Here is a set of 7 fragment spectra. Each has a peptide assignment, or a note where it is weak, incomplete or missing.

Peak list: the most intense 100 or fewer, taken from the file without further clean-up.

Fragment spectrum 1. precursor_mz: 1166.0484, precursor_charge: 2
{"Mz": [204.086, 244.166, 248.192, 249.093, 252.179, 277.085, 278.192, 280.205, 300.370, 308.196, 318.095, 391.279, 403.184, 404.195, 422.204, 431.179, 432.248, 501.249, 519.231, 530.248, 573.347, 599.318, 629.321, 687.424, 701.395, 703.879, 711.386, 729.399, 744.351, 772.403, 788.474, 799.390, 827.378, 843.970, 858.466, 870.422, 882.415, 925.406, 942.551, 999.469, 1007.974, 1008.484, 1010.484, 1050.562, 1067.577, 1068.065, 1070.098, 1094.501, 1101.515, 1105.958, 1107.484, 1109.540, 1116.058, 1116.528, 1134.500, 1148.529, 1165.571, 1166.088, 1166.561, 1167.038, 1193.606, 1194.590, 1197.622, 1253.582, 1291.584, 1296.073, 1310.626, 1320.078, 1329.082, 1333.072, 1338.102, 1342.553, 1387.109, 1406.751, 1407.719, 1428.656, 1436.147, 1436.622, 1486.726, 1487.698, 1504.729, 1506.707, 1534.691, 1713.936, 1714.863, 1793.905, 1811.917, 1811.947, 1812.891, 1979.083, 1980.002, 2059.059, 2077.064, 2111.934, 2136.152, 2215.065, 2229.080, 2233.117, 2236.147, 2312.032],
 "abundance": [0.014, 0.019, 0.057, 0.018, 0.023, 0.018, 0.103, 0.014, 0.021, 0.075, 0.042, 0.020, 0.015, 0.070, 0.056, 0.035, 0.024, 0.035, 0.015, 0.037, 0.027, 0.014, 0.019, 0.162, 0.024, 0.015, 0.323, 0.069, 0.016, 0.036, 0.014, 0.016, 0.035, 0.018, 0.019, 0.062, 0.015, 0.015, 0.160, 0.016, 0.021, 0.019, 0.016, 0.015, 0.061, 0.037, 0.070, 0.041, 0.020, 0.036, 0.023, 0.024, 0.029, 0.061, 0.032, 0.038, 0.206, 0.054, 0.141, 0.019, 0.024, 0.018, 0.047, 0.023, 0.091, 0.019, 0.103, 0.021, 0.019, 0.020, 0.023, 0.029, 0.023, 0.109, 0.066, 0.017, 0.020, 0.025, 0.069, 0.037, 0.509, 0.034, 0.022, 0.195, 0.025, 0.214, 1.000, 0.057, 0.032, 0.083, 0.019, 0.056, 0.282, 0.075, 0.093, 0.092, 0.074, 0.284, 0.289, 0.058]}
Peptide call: S(+79.97)SPPAPPLPPGSGS(+79.97)PGTPQALPR(+6.02)
Match confidence: tentative, 60%
Competing matches: SS(+79.97)PPAPPLPPGSGS(+79.97)PGTPQALPR(+6.02) (speculative, 35%)
These differ only in where the modification sits.
Taxon: Homo sapiens
Peak annotations (top candidate): 278.19 = y2; 308.20 = int. PPL; 391.28 = y3; 422.20 = b5-98; 573.35 = y5-17; 687.42 = y6; 703.88 = y15-98^2; 729.40 = b8-98; 744.35 = y15-17^2; 788.47 = y7; 827.38 = b8; 942.55 = y9; 1109.54 = y10; 1253.58 = y12; 1291.58 = b14-98; 1310.63 = y13; 1406.75 = y15-98; 1486.73 = y15-18; 1487.70 = y15-17; 1504.73 = y15; 1713.94 = y18-98; 1714.86 = y17; 1793.91 = y18-18; 1811.92 = y18; 1979.08 = y21-98; 1980.00 = y20; 2059.06 = y21-18; 2077.06 = y21

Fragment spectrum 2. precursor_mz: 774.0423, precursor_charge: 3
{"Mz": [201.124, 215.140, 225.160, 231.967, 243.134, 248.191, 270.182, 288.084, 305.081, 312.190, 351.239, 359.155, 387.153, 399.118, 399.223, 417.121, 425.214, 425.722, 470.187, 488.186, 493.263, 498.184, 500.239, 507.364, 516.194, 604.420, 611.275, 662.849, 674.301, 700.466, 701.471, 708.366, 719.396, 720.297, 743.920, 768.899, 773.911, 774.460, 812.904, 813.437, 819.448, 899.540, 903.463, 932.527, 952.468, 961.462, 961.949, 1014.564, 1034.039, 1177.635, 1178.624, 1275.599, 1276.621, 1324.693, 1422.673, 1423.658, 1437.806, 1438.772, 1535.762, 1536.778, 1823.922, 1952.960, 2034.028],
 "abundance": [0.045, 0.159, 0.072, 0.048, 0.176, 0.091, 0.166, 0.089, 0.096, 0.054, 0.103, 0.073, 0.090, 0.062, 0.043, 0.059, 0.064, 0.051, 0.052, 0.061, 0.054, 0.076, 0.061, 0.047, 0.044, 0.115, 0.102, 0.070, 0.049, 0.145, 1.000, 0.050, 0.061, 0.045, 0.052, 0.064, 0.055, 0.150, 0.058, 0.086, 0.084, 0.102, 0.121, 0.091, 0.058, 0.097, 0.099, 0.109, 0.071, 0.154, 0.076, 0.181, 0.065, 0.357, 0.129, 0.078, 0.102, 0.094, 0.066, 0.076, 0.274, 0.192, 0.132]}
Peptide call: GVLEGDDVLFYDES(+79.97)PPPR(+6.02)PK(+4.03)
Match confidence: firm, 98%
Elemental formula: C95[13C]6H149[2H]4N24O36P | Mass error: -0.8 ppm | Taxon: Homo sapiens
Peak annotations: 215.14 = int. LE-28; 243.13 = int. LE; 248.19 = y2; 270.18 = b3; 288.08 = int. GDD; 351.24 = y6^2; 387.15 = int. GDDV; 399.22 = b4; 507.36 = y4; 604.42 = y5; 662.85 = y11-98^2; 701.47 = y6; 719.40 = y12-98^2; 899.54 = y8-98; 961.46 = y16^2; 1014.56 = y9-98; 1177.64 = y10-98; 1275.60 = y10; 1324.69 = y11-98; 1422.67 = y11; 1535.76 = y12; 1536.78 = y12 isotope; 1823.92 = y16-98; 1952.96 = y17-98

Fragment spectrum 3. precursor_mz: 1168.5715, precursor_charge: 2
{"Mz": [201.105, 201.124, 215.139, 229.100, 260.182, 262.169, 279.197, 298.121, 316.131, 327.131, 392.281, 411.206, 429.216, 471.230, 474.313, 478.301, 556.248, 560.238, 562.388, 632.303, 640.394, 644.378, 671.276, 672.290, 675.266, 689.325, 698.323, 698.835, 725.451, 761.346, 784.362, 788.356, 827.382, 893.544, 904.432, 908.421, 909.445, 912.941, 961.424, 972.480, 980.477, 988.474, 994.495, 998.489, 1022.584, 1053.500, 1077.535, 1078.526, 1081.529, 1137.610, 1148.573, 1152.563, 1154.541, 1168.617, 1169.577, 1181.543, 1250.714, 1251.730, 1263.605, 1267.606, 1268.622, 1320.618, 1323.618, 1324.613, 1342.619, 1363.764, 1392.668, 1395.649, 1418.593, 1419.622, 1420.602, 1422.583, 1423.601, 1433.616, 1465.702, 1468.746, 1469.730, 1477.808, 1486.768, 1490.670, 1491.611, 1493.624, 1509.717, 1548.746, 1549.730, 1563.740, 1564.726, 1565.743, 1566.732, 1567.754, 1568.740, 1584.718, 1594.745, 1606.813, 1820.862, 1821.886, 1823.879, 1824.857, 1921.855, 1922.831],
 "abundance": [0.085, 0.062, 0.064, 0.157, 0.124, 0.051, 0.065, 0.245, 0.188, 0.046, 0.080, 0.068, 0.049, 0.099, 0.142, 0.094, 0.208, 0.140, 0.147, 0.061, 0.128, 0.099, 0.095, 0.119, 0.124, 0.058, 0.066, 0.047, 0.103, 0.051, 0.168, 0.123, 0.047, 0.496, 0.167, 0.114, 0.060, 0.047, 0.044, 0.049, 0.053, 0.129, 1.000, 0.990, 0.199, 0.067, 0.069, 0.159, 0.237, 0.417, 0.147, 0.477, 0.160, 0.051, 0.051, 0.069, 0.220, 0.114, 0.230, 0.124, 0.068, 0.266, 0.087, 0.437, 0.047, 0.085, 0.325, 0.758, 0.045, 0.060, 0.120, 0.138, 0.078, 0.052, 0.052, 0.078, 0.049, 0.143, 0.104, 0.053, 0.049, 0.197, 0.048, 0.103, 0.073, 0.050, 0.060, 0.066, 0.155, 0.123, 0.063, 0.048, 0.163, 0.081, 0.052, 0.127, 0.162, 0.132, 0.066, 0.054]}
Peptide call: SLSQS(+79.97)FENLLDEPAYGLIQK(+4.03)
Match confidence: tentative, 50%
Competing matches: S(+79.97)LSQSFENLLDEPAYGLIQK(+4.03) (speculative, 30%); SLS(+79.97)QSFENLLDEPAYGLIQK(+4.03) (speculative, 20%)
These differ only in where the modification sits.
Peak annotations (top candidate): 201.12 = b2; 262.17 = y2-17; 279.20 = y2; 392.28 = y3; 562.39 = y5; 632.30 = b6-98; 725.45 = y6; 761.35 = b7-98; 893.54 = y8; 988.47 = b9-98; 1022.58 = y9; 1137.61 = y10; 1477.81 = y13

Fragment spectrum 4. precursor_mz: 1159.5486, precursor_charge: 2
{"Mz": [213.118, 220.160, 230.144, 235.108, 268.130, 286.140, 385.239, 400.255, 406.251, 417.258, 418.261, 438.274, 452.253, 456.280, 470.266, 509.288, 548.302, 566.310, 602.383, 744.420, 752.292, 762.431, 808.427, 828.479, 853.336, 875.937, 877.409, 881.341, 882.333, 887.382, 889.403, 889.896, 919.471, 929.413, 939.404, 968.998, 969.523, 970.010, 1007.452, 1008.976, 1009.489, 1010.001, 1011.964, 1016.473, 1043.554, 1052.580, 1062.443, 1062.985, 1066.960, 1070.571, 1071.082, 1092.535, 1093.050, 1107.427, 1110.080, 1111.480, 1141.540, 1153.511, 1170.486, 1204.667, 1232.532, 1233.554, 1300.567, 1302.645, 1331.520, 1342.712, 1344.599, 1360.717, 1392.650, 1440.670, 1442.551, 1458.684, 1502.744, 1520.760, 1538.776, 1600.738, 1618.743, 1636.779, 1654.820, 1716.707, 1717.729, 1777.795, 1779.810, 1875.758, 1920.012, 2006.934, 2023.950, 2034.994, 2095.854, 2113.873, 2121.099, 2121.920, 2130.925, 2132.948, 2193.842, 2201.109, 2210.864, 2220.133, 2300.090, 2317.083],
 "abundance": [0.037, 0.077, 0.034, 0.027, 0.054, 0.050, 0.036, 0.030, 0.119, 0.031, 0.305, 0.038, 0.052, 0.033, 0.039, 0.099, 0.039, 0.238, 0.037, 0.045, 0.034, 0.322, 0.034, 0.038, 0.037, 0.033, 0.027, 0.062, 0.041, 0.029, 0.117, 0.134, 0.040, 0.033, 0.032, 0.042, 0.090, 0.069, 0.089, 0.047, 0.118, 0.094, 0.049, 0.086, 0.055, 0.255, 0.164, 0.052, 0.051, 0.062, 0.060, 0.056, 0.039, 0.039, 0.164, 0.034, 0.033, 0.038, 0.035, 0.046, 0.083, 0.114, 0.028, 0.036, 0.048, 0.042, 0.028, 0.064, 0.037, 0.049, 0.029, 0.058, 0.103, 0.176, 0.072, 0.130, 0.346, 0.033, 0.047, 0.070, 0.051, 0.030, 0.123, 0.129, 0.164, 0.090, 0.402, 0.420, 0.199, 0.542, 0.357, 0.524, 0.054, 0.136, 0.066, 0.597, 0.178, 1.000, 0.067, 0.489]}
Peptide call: ALPTSK(+4.03)PEGS(+79.97)LHSS(+79.97)PVGPSSSK(+4.03)
Match confidence: tentative, 60%
Competing matches: ALPTSK(+4.03)PEGS(+79.97)LHS(+79.97)SPVGPSSSK(+4.03) (speculative, 30%)
These differ only in where the modification sits.
Taxon: Homo sapiens
Peak annotations (top candidate): 220.16 = y2-18; 452.25 = b5-18; 470.27 = b5; 509.29 = y5; 548.30 = y6-18; 566.31 = y6; 602.38 = b6; 744.42 = y8-18; 762.43 = y8; 828.48 = b8; 875.94 = y17-98^2; 1016.47 = y10; 1153.51 = y11; 1204.67 = b12-98; 1302.65 = b12; 1392.65 = y14-98; 1458.68 = b14-98; 1618.74 = y16-98; 1654.82 = b16-98; 1716.71 = y16

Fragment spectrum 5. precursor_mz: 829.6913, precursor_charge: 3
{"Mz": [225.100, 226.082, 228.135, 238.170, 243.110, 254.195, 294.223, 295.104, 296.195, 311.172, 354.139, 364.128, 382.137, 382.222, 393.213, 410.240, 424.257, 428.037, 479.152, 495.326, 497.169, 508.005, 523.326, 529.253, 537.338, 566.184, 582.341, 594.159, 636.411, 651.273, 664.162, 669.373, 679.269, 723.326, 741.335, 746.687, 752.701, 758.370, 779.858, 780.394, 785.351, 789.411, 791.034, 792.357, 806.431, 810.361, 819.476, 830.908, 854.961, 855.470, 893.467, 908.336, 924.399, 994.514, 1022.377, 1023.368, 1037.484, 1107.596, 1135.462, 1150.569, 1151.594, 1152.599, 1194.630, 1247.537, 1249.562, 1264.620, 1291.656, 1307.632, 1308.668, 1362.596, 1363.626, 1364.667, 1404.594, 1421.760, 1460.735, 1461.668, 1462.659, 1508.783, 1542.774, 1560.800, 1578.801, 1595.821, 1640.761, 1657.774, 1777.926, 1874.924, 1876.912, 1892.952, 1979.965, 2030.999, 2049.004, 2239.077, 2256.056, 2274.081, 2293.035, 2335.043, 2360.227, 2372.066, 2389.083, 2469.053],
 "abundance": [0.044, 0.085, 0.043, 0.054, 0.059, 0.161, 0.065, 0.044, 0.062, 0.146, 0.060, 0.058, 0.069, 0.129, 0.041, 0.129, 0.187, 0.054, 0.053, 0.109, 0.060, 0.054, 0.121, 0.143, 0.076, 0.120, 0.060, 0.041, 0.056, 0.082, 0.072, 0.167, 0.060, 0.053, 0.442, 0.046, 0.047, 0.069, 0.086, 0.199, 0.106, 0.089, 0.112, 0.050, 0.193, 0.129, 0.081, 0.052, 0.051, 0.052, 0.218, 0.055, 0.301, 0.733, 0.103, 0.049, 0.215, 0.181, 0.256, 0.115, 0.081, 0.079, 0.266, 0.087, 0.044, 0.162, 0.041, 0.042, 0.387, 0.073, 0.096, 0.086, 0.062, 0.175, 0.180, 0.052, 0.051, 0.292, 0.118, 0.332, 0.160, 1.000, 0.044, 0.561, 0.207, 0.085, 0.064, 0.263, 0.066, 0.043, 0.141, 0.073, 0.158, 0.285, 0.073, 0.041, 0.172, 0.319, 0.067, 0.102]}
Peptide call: QNS(+79.97)S(+79.97)DSISSLNSITSHSSIGSSK(+4.03)
Match confidence: tentative, 45%
Competing matches: QNS(+79.97)SDS(+79.97)ISSLNSITSHSSIGSSK(+4.03) (speculative, 30%); QNSS(+79.97)DS(+79.97)ISSLNSITSHSSIGSSK(+4.03) (speculative, 15%)
These differ only in where the modification sits.
Taxon: Homo sapiens
Peak annotations (top candidate): 225.10 = b2-18; 226.08 = b2-17; 238.17 = y2; 243.11 = b2; 382.22 = y4; 582.34 = y6; 594.16 = b5-98; 669.37 = y7; 789.41 = y8-17; 806.43 = y8; 854.96 = y17^2; 855.47 = y17^2 isotope; 893.47 = y9; 994.51 = y10; 1107.60 = y11; 1194.63 = y12; 1291.66 = y13-17; 1308.67 = y13; 1421.76 = y14; 1508.78 = y15; 1578.80 = y16-17; 1595.82 = y16; 1777.93 = y18-18; 1892.95 = y19-18

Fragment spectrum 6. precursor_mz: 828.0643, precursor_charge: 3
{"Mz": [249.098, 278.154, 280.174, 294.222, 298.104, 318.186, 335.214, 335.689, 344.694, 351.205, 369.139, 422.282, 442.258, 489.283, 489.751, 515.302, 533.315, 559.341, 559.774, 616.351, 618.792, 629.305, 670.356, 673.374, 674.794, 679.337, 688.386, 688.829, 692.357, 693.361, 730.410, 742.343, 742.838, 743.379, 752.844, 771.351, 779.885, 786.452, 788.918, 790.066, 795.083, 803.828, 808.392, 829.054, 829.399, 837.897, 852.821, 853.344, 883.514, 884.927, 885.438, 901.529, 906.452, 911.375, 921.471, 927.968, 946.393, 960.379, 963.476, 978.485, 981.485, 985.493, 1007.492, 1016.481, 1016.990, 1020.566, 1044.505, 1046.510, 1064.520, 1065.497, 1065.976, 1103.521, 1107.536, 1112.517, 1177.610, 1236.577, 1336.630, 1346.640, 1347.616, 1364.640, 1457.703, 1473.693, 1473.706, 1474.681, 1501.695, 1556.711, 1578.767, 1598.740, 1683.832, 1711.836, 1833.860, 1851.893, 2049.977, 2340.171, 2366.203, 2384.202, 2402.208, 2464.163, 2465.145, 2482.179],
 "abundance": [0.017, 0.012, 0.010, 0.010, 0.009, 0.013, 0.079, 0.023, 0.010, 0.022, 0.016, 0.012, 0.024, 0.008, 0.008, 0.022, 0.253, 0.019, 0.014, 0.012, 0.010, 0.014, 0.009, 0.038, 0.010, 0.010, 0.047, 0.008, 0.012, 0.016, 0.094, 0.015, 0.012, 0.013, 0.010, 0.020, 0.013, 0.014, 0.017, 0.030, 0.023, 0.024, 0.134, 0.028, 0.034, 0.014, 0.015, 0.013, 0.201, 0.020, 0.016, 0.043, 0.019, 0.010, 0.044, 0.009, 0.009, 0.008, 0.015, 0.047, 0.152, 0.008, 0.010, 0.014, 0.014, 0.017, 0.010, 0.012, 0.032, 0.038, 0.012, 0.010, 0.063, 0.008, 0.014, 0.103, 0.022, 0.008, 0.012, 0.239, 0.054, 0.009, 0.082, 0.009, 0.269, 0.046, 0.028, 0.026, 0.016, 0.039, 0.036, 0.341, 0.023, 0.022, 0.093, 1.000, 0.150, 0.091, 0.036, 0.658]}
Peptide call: R(+6.02)DTSGGIDLGEEQHPLGT(+79.97)PTPGR(+6.02)
Match confidence: firm, 98%
Elemental formula: C87[13C]12H161N32O40P | Mass error: +0.9 ppm | Taxon: Homo sapiens
Peak annotations: 278.15 = b2; 318.19 = y3-17; 335.21 = y3; 351.21 = a3; 442.26 = y9-98^2; 489.75 = b10^2; 515.30 = y5-18; 533.32 = y5; 559.77 = y10^2; 616.35 = y6-98; 618.79 = b12^2; 673.37 = y7-98; 693.36 = b7; 742.34 = b14-18^2; 752.84 = y13^2; 771.35 = y7; 786.45 = y8-98; 788.92 = y15-98^2; 808.39 = b8; 837.90 = y15^2; 883.51 = y9-98; 884.93 = b17^2; 921.47 = b9; 963.48 = y9-18; 978.49 = b10; 981.49 = y9; 1020.57 = y10-98; 1065.50 = b20-18^2; 1065.98 = b20-17^2; 1107.54 = b11; 1236.58 = b12; 1346.64 = b13-18; 1347.62 = b13-17; 1364.64 = b13; 1473.71 = a14; 1501.70 = b14; 1598.74 = b15; 1683.83 = a16; 1711.84 = b16; 1851.89 = b18-98; 2049.98 = b20-98; 2482.18 = precursor

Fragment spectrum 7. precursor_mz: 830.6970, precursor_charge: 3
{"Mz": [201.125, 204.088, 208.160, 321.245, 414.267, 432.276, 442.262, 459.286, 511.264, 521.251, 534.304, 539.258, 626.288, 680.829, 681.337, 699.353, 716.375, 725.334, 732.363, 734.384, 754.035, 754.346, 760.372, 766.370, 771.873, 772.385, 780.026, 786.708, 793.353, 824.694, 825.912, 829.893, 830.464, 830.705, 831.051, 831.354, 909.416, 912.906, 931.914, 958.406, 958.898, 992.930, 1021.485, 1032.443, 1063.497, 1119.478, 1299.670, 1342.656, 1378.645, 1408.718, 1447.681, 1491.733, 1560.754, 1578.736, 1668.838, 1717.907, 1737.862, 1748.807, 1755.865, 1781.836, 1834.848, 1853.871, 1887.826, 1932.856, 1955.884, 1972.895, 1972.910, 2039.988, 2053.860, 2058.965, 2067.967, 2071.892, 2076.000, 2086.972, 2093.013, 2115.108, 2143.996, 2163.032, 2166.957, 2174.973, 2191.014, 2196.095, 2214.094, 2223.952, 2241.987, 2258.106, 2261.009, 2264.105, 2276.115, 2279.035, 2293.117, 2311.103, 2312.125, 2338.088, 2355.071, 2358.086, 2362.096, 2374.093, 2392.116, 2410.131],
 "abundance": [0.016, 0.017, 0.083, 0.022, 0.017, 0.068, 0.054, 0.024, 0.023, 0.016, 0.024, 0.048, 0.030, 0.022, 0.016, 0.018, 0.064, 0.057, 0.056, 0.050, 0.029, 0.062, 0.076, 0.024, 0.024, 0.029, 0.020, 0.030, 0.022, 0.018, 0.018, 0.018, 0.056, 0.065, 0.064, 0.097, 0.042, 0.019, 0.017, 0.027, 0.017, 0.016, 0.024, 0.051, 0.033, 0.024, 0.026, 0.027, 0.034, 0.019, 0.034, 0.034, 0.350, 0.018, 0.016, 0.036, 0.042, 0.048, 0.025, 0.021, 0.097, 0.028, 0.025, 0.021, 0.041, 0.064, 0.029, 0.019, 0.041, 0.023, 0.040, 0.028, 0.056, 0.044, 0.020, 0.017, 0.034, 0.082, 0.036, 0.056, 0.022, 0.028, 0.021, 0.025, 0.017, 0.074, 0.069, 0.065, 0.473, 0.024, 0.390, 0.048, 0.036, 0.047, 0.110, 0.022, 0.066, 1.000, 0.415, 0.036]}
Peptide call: LSGGSHSYGGESPR(+6.02)LS(+79.97)PC(+57.02)S(+79.97)SIGK(+4.03)
Match confidence: fair, 65%
Competing matches: LSGGSHSYGGESPR(+6.02)LS(+79.97)PC(+57.02)SS(+79.97)IGK(+4.03) (speculative, 30%)
These differ only in where the modification sits.
Taxon: Homo sapiens
Peak annotations (top candidate): 201.13 = b2; 208.16 = y2; 321.25 = y3; 511.26 = a6; 521.25 = b6-18; 539.26 = b6; 626.29 = b7; 680.83 = b14-18^2; 681.34 = b14-18^2 isotope; 734.38 = y7-98; 824.69 = precursor-18^3; 830.71 = precursor^3; 909.42 = b18-98^2; 958.41 = b18^2; 992.93 = b19-98^2; 1032.44 = b11; 1119.48 = b12; 1378.65 = b14; 1491.73 = b15; 1560.75 = b16-98; 1853.87 = y17-98; 2071.89 = b20-98; 2241.99 = b22-98; 2279.04 = y22-98

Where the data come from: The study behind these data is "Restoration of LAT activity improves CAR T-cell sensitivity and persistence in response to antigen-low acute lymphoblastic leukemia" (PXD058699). Sample organism: Homo sapiens. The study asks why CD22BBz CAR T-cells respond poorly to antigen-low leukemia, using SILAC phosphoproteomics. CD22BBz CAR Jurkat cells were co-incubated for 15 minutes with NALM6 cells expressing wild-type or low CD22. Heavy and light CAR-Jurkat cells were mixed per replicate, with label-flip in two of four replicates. For digestion, trypsin was used. The instrument used was Q Exactive HF-X. Note that fragments of known charge are reported as if singly charged.